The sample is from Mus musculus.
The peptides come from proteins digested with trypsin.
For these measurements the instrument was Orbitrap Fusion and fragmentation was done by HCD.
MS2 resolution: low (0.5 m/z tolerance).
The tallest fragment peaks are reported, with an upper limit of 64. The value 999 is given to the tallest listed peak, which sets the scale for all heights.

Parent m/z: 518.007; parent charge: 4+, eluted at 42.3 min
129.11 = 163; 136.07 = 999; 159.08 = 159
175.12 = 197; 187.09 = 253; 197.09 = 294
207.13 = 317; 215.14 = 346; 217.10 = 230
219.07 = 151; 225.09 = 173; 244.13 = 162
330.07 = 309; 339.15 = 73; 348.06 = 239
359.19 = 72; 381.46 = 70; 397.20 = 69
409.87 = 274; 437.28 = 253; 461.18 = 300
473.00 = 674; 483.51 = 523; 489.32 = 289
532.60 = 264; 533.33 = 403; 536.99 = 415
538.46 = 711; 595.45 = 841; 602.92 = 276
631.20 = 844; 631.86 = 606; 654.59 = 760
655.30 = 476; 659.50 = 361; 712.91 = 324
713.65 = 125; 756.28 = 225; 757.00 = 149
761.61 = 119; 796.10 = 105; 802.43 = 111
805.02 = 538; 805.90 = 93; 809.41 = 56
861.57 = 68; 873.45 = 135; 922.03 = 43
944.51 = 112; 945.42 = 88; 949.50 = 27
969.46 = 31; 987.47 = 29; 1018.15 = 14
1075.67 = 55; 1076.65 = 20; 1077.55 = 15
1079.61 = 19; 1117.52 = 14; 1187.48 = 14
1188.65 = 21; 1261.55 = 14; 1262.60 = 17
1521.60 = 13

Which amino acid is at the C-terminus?
Arginine, i.e. R.

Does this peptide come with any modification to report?
No, nothing to report.

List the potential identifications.
MSELPSYGEMAAEKLKER (99%)

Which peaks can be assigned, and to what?
136.07	immonium Y
175.12	y1
217.10	y3(2+)
219.07	b2
330.07	b3-18
348.06	b3
359.19	y9(3+)
437.28	y7(2+)
461.18	b4
473.00	y8(2+)
536.99	y14(3+)
538.46	y9(2+)
602.92	y10(2+)
631.20	y11(2+)
712.91	y12(2+)
756.28	y13(2+)
796.10	y14-18(2+)
802.43	y6
805.02	y14(2+)
861.57	y15(2+)
873.45	y7
944.51	y8
969.46	y17(2+)
1075.67	y9
1076.65	y9 13C
1261.55	y11

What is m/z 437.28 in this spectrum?
m/z 437.28 is y7(2+): the last 7 residues (AEKLKER), charge 2+.